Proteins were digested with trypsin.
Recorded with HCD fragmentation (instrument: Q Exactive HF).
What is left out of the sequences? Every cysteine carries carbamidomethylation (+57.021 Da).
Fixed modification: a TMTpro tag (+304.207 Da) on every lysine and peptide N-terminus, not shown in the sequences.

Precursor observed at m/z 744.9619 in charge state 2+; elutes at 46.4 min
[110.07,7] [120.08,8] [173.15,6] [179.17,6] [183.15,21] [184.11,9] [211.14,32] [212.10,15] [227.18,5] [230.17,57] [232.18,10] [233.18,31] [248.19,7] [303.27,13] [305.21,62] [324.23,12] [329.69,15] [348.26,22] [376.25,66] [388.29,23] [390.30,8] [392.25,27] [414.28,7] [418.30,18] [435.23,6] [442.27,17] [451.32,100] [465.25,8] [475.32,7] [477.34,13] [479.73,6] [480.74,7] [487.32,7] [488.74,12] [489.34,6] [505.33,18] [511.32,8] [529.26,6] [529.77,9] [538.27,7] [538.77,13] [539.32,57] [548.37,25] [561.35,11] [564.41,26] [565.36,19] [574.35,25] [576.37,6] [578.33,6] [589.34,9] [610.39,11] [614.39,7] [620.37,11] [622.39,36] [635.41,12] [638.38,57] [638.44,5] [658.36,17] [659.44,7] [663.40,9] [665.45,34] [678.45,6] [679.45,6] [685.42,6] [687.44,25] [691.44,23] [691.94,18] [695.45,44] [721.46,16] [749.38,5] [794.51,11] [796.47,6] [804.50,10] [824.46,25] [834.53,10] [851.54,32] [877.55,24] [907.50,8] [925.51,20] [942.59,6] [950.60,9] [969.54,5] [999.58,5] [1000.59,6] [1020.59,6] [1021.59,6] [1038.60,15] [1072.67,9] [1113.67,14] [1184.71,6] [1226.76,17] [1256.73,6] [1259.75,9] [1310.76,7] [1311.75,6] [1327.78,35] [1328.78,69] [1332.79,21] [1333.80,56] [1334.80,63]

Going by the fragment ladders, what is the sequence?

The precursor ion at m/z 744.9619 carries charge 2+, so its neutral mass is 1487.909 Da.

y ladder as read from the C-terminus, with water plus a proton (19.018) as the base:
y1 451.32: +432.30 = K(+304.21)
y2 564.41: +113.09 = L/I
y3 665.45: +101.04 = T
y4 851.54: +186.09 = W
y5 950.60: +99.06 = V
y6 1113.67: +163.07 = Y
From the last y ion to the intact peptide (MH+): 375.25 = A with the terminal +304.21

Start at 1.007 (a proton) and follow the b series from the N-terminus:
b1 376.25: +375.24 = A with the terminal +304.21
b2 539.32: +163.07 = Y
b3 638.38: +99.06 = V
b4 824.46: +186.08 = W
b5 925.51: +101.05 = T
b6 1038.60: +113.09 = L/I
Subtract the last b ion from the whole peptide (MH+, less water): 432.31 = K(+304.21)

This spectrum was matched to AYVWTLK, which has a computed mass of 1487.900 Da. The mass differences alone cannot distinguish L from I.

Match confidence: almost certain
Interpreted peaks: 305.21 tag ion, 348.26 a1, 376.25 b1, 451.32 y1, 511.32 a2, 539.32 b2, 564.41 y2, 610.39 a3, 620.37 b3-H2O, 638.38 b3, 665.45 y3, 796.47 a4, 824.46 b4, 851.54 y4, 907.50 b5-H2O, 925.51 b5, 950.60 y5, 1020.59 b6-H2O, 1021.59 b6-H2O isotope, 1038.60 b6, 1113.67 y6